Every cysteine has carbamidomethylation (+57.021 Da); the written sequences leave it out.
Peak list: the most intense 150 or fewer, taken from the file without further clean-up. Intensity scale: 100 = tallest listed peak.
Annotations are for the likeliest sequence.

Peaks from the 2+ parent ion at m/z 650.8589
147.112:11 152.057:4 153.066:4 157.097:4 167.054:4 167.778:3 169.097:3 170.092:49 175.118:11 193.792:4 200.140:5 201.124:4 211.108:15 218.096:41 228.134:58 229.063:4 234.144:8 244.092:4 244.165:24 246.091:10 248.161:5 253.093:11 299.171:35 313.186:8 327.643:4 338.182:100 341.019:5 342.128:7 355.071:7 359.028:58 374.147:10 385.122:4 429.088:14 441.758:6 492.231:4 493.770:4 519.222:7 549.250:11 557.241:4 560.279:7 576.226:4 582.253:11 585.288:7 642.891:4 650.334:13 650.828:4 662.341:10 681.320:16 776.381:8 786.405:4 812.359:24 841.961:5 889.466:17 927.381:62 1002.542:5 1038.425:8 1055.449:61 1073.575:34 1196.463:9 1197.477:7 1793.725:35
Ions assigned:
mz,ion
147.11,y1 +K
248.16,y2 +T
492.23,y4 +N(+0.98)E
549.25,y5 +G
662.34,y6 +I
776.38,y7 +N
889.47,y8 +L
1002.54,y9 +I
1073.58,y10 +A
228.13,b2 +VQ
299.17,b3 +A
211.11,b2-NH3
200.14,a2
313.19,int(QAI)
Top candidate: VQAILNIGN(+0.98)ETK - 95%
Modified residues: deamidation on N9; Calculated mass: 1299.7034 Da; Precursor error: -0.1 ppm; Bond coverage: 9 of 11; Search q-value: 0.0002; Taxon: Caenorhabditis elegans; Measured neutral mass: 1299.703 Da; Order not fixed by the main ion series: V1-Q2, N9-E10

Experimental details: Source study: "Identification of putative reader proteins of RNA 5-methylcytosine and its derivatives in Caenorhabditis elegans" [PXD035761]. The sample is from Caenorhabditis elegans. The protease used was trypsin. The mass spectrometer was Q Exactive. Peaks come from MaxQuant's processed lists, in which most multiply charged fragments are given as 1+.